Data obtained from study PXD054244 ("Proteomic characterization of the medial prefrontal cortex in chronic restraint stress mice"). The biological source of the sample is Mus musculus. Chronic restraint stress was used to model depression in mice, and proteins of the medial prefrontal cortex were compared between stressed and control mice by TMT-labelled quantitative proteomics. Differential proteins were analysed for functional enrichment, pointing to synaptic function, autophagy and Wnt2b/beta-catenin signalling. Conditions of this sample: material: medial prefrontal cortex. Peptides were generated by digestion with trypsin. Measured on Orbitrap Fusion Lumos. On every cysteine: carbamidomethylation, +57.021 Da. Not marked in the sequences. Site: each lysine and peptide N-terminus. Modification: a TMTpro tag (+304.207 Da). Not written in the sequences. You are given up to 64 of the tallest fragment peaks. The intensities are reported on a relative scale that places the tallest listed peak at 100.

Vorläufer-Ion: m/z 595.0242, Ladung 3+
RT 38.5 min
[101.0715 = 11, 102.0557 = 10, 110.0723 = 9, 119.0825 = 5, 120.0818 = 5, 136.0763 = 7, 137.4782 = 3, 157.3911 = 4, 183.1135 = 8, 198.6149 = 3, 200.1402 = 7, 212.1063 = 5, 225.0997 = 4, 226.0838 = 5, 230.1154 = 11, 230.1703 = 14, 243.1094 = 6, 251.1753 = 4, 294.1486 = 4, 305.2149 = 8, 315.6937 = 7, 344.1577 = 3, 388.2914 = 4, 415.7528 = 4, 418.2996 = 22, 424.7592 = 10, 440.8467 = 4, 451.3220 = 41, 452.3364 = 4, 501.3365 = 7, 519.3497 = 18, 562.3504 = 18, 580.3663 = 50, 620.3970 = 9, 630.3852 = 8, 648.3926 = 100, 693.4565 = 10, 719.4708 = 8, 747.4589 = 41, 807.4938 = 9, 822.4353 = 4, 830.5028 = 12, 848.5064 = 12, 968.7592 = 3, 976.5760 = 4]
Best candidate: LTEVTQNIEK
Confidence in the match: very high
Explained intensity: 78%
From protein: Formin-binding protein 1 (Fnbp1, Q80TY0)
Residues: 457-466
Organism: Mus musculus
Precursor neutral mass: 1782.051 Da
Fragment assignments: imm Q at 101.0715; imm E at 102.0557; int. TQ-18 at 212.1063; int. TQ at 230.1154; int. QN at 243.1094; whole tag at 305.2149; int. TQN at 344.1577; b1 at 418.2996; y1 at 451.3220; b2-18 at 501.3365; b2 at 519.3497; y2-18 at 562.3504; y2 at 580.3663; a3 at 620.3970; b3-18 at 630.3852; b3 at 648.3926; y3 at 693.4565; a4 at 719.4708; b4 at 747.4589; y4 at 807.4938; b5-18 at 830.5028; b5 at 848.5064; b6 at 976.5760